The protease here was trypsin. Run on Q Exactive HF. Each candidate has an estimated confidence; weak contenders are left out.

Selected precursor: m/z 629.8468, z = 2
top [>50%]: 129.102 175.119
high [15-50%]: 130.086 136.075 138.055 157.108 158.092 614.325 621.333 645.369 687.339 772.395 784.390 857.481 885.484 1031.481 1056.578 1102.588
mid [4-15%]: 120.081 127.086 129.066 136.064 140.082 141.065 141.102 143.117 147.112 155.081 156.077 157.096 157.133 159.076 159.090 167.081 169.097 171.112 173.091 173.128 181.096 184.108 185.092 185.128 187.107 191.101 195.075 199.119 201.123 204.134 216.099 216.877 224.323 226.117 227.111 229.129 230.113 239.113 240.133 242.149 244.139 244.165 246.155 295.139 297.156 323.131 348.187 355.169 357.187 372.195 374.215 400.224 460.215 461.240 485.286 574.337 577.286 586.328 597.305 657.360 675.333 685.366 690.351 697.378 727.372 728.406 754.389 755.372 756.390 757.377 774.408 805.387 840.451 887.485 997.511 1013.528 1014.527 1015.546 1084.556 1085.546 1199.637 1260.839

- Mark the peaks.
  175.119  y_1
246.155  y_2
374.215  y_3
574.337  y_5
645.369  y_6
774.408  y_7
887.485  y_8
1015.546  y_9
1102.588  y_10
244.139  b_2
372.195  b_3
485.286  b_4
614.325  b_5
685.366  b_6
772.395  b_7
885.484  b_8
1013.528  b_9
1084.556  b_10
157.108  y_1-H2O
158.092  y_1-NH3
229.129  y_2-NH3
357.187  y_3-NH3
756.390  y_7-H2O
757.377  y_7-NH3
1085.546  y_10-NH3
227.111  b_2-NH3
355.169  b_3-NH3
597.305  b_5-NH3
754.389  b_7-H2O
755.372  b_7-NH3
586.328  a_5
857.481  a_8
1056.578  a_10
621.333  precursor-NH3++
1014.527  b_9 13C

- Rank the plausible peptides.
  RSQLEASIQAR (confident, 99%)